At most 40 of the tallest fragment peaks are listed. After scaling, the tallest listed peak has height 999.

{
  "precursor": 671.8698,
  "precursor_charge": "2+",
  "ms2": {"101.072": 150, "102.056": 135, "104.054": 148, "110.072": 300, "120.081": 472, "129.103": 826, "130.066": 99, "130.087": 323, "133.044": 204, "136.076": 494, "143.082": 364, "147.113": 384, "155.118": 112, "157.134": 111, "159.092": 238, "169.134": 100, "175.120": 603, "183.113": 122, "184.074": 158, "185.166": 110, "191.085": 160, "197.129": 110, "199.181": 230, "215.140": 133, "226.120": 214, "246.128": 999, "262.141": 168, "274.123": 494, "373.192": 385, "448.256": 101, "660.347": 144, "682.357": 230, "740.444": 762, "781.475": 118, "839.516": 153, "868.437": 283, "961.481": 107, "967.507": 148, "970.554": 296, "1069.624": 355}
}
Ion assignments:
m/z 175.120: y1
m/z 740.444: y7
m/z 839.516: y8
m/z 970.554: y9
m/z 1069.624: y10
m/z 274.123: b2
m/z 373.192: b3
m/z 133.044: a1
m/z 246.128: a2
m/z 101.072: immonium Q
m/z 104.054: immonium M
Shortlist:
  C(cam)IVMVPQIGGLR	90%
Molecular formula: C58H103N17O15S2
Precursor mass error: -0.8 ppm
Backbone bonds with an ion: 5 of 11
Protein match: Pre-mRNA processing splicing factor 8 (NCU07832, Q7SBD3)
Taxon: Neurospora crassa
Precursor neutral mass: 1341.725 Da
Residues the ladder does not order: C1-I2, P6-L11

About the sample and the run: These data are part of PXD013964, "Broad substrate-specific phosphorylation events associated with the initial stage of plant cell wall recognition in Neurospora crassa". The sample was obtained from Neurospora crassa. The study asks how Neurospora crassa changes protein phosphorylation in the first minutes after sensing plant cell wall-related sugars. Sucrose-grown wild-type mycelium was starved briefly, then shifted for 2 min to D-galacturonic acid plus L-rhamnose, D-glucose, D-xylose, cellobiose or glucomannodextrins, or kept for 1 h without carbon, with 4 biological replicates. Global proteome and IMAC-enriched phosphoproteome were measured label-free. Experimental condition: strain: FGSC 2489; genotype: wild type; medium: Vogel's salts, pre-grown on 2% sucrose; treatment: D-xylose; dose: 2 mM; time: 2 minute. For digestion, trypsin was used. Measurements were performed with Q Exactive as the instrument.